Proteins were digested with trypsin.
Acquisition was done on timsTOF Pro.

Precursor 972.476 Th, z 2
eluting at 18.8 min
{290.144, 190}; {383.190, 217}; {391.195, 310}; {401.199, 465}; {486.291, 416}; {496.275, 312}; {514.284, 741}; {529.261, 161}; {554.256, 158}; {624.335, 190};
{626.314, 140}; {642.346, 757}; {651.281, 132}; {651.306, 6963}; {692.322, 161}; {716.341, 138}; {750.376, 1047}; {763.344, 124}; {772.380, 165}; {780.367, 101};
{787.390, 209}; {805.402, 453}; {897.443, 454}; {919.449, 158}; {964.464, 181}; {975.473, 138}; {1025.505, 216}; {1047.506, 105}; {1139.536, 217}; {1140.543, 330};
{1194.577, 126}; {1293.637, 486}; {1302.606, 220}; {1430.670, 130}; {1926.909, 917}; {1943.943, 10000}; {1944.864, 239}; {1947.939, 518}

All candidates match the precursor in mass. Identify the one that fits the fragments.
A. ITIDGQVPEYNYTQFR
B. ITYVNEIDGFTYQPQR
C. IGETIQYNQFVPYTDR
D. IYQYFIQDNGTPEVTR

C, namely IGETIQYNQFVPYTDR. The b and y ion matches total 0 for A, 0 for B, 19 for C and 0 for D.

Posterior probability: 99%
Assignments: 290.144 = y2; 383.190 = b4-H2O; 391.195 = y3; 401.199 = b4; 486.291 = a5; 496.275 = b5-H2O; 514.284 = b5; 554.256 = y4; 624.335 = b6-H2O; 642.346 = b6; 651.306 = y5; 750.376 = y6; 772.380 = y12++; 787.390 = b7-H2O; 805.402 = b7; 897.443 = y7; 919.449 = b8; 1025.505 = y8; 1047.506 = b9; 1139.536 = y9; 1194.577 = b10; 1293.637 = b11; 1302.606 = y10; 1430.670 = y11; 1943.943 = precursor